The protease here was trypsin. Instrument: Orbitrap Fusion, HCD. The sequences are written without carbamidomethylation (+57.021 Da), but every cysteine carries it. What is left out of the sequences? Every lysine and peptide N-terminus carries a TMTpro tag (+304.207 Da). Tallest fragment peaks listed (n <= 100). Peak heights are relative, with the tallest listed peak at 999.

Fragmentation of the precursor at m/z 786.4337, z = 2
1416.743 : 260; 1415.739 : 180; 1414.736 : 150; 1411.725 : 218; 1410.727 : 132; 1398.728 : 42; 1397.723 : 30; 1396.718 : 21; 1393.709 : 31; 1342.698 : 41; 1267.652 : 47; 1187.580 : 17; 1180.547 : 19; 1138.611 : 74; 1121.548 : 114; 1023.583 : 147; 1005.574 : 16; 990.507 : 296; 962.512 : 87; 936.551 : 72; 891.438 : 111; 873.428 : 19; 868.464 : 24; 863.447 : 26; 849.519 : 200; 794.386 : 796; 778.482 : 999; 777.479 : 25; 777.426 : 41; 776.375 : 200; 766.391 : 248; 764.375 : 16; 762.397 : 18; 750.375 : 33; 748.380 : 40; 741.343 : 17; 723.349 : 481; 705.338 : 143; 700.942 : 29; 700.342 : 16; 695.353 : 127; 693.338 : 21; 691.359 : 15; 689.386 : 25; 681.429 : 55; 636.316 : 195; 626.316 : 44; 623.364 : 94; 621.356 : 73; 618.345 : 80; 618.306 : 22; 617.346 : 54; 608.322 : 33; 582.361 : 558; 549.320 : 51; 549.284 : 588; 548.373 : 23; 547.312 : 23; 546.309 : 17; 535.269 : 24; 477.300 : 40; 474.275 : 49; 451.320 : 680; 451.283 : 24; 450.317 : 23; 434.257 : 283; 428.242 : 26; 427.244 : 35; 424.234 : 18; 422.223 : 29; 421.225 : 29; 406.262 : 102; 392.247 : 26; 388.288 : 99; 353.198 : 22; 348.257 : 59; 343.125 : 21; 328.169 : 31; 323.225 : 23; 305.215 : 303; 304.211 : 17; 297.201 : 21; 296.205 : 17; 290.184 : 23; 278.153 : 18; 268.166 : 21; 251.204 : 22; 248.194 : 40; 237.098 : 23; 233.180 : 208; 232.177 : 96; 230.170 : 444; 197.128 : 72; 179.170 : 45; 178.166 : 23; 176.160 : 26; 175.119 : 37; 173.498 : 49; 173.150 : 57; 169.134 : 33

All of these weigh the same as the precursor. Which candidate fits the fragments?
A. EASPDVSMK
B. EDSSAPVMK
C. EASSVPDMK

EDSSAPVMK, labeled B. Ion matches (b and y): 7 for A, 16 for B and 6 for C.

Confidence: firm, 99%
What each peak is: {"169.134": "PV-CO internal", "197.128": "PV internal", "268.166": "APV internal", "305.215": "whole tag", "328.169": "PVM internal", "406.262": "a(1)", "434.257": "b(1)", "451.320": "y(1)", "549.284": "b(2)", "582.361": "y(2)", "608.322": "a(3)", "618.306": "b(3)-H2O", "636.316": "b(3)", "681.429": "y(3)", "695.353": "a(4)", "705.338": "b(4)-H2O", "723.349": "b(4)", "766.391": "a(5)", "776.375": "b(5)-H2O", "777.426": "p-H2O^2", "778.482": "y(4)", "794.386": "b(5)", "849.519": "y(5)", "863.447": "a(6)", "873.428": "b(6)-H2O", "891.438": "b(6)", "936.551": "y(6)", "962.512": "a(7)", "990.507": "b(7)", "1005.574": "y(7)-H2O", "1023.583": "y(7)", "1121.548": "b(8)", "1138.611": "y(8)"}